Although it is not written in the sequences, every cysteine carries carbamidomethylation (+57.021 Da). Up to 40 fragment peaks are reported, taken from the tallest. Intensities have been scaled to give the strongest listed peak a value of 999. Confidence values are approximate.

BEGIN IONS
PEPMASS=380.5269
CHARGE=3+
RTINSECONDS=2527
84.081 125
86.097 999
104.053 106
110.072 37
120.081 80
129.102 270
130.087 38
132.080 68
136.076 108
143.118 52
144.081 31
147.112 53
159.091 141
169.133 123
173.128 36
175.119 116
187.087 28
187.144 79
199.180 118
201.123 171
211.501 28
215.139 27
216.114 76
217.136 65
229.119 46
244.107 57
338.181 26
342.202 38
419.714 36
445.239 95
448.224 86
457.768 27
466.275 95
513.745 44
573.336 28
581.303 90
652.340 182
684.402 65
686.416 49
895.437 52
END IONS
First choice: IMGWADKYR - 0.99
Mods: none; Mass error: -0.4 ppm; Intensity explained: 60%; Bonds covered: 8 of 8; Order not fixed by the main ion series: none
Interpreted peaks: 84.08 is Imm-K-NH3, 86.10 is Imm-L/I, 104.05 is Imm-M, 136.08 is Imm-Y, 159.09 is Imm-W, 175.12 is y1, 216.11 is int. GW-CO, 217.14 is a2, 244.11 is int. GW, 338.18 is y2, 419.71 is y6++, 448.22 is y7++, 466.28 is y3, 513.75 is y8++, 581.30 is y4, 652.34 is y5, 895.44 is y7
Looks chimeric with: LIDILKPSNK, 3+, precursor 380.90. Ions: 147.11 is y1, 342.20 is b3, 445.24 is y4, 573.34 is y5, 686.42 is y6

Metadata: Digested with trypsin. Data were collected on Q Exactive HF.